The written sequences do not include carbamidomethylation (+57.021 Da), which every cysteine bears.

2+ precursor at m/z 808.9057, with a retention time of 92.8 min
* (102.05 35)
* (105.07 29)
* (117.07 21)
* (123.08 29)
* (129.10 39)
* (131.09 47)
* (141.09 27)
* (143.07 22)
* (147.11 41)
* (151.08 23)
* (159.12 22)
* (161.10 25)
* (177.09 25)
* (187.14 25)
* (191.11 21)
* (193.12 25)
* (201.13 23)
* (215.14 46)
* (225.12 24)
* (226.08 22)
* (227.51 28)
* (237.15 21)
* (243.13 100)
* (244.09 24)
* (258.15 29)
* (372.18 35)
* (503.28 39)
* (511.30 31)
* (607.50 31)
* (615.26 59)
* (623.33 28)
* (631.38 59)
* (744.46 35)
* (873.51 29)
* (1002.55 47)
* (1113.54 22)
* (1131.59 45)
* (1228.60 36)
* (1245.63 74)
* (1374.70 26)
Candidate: (fo)-TLENEEEIKNLEK, probability 85%
Mods: formylation on the N-terminus | Chemical formula: C68H113N17O28 | Theoretical neutral mass: 1615.7941 Da | Precursor mass error: +1.7 ppm | Matched intensity: 64% | Cleavages seen: 9 of 12 | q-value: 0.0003 | Order taken from the database: T1-L2, N10-E12
Interpreted peaks: b2 at 243.13, y10 at 1245.63, y5 at 631.38, b5 at 615.26, y8 at 1002.55, a2 at 215.14, y9 at 1131.59, y1 at 147.11, y4 at 503.28, y1-H2O at 129.10, y10-NH3 at 1228.60, a1 at 102.05, y6 at 744.46, b3 at 372.18, y7 at 873.51, y2-H2O at 258.15, y10²⁺ at 623.33, y11 at 1374.70, int EN at 244.09, b2-H2O at 225.12, int EN-H2O at 226.08

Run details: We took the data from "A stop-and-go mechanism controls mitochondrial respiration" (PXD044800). The sample was obtained from Saccharomyces cerevisiae. The sample: material: mitochondria. Enzyme used for proteolysis: trypsin. The instrument in this experiment was Orbitrap Exploris 480.